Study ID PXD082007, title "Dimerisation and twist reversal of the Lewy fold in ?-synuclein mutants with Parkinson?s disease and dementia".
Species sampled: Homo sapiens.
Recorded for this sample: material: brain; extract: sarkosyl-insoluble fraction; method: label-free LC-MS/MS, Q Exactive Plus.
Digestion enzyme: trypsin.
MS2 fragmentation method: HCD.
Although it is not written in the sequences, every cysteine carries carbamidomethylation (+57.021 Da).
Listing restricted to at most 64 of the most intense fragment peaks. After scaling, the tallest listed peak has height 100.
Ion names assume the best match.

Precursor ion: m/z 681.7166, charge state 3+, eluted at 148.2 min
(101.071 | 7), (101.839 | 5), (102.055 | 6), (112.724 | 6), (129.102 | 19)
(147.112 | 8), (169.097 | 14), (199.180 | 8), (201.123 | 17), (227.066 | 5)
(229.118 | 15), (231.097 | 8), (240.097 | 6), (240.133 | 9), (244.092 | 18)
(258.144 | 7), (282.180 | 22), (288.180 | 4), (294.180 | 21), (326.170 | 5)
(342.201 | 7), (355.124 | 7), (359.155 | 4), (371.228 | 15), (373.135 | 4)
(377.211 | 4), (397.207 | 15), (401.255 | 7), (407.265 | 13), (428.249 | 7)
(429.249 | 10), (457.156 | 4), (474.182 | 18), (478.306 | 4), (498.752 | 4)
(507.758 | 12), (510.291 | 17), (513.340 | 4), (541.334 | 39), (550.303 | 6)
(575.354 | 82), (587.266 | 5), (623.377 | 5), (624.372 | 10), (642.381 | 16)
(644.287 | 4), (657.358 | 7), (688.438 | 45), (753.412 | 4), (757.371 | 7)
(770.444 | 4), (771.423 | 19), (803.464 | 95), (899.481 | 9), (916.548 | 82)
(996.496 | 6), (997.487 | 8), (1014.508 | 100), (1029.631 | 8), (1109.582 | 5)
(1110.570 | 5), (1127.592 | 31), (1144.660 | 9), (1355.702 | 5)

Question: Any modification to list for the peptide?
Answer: No, nothing to report.

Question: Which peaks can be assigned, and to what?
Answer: 101.071 (imm. Q), 102.055 (imm. E), 129.102 (y1-H2O), 147.112 (y1), 169.097 (int(PA)), 201.123 (int(DI-CO)), 229.118 (int(DI)), 231.097 (int(TE)), 240.133 (b2-H2O), 244.092 (int(QD)), 258.144 (b2), 282.180 (int(LPA)), 288.180 (y5^2), 294.180 (y2), 326.170 (int(DLP)), 342.201 (int(DII)), 355.124 (int(EQD-H2O)), 359.155 (int(TEQ)), 371.228 (b3), 373.135 (int(EQD)), 377.211 (b7-H2O^2), 397.207 (int(DLPA)), 407.265 (y3), 428.249 (b4), 429.249 (int(PALF)), 474.182 (int(TEQD)), 478.306 (y4), 498.752 (b9-H2O^2), 507.758 (b9^2), 513.340 (a5), 541.334 (b5), 575.354 (y5), 624.372 (b6-H2O), 642.381 (b6), 688.438 (y6), 753.412 (b7-H2O), 771.423 (b7), 803.464 (y7), 899.481 (b8), 916.548 (y8), 996.496 (b9-H2O), 997.487 (b9-NH3), 1014.508 (b9), 1029.631 (y9), 1109.582 (b10-H2O), 1110.570 (b10-NH3), 1127.592 (b10), 1144.660 (y10), 1355.702 (b12)

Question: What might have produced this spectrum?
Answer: KELGLTEQDIIDLPALFK
Estimated confidence: 99%